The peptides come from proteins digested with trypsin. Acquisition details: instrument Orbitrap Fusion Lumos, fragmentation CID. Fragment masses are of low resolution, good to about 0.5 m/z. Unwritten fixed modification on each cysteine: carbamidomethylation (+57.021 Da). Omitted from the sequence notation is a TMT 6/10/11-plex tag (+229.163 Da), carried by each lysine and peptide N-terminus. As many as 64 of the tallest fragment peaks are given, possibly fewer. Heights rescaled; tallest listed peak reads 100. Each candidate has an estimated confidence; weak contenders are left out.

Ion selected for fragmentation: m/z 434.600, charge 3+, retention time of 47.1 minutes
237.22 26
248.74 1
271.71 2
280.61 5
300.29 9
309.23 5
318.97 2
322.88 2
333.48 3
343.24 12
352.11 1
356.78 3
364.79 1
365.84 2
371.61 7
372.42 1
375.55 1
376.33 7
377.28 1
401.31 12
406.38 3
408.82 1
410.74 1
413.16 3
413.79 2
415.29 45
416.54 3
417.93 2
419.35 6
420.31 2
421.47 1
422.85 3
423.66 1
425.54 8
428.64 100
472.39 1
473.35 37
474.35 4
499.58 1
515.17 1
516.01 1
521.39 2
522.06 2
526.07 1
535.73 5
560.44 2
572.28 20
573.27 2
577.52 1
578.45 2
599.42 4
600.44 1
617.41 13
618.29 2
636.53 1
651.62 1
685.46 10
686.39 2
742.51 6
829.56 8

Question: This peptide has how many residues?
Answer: It has 8 residues.

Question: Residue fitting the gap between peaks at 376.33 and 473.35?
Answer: The spacing comes out at 97.02. That corresponds to proline (P), residue mass 97.05.

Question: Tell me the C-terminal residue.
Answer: The residue is lysine (K).

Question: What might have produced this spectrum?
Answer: ENVLGSPK - high, 99%

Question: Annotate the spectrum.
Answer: y2^2 or b2^2 (237.22), y4-H2O^2 (300.29), y4^2 (309.23), b4^2 (343.24), y5-H2O^2 (356.78), y1 (376.33), y1 isotope (377.28), y6^2 or b6^2 (415.29), parent-H2O^3 (428.64), y2 (473.35), y2 isotope (474.35), y3 (560.44), b3 (572.28), b3 isotope (573.27), y4-H2O (599.42), y4-H2O isotope (600.44), y4 (617.41), y4 isotope (618.29), b4 (685.46), b4 isotope (686.39), b5 (742.51)

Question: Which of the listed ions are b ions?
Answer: b3, b4 and b5.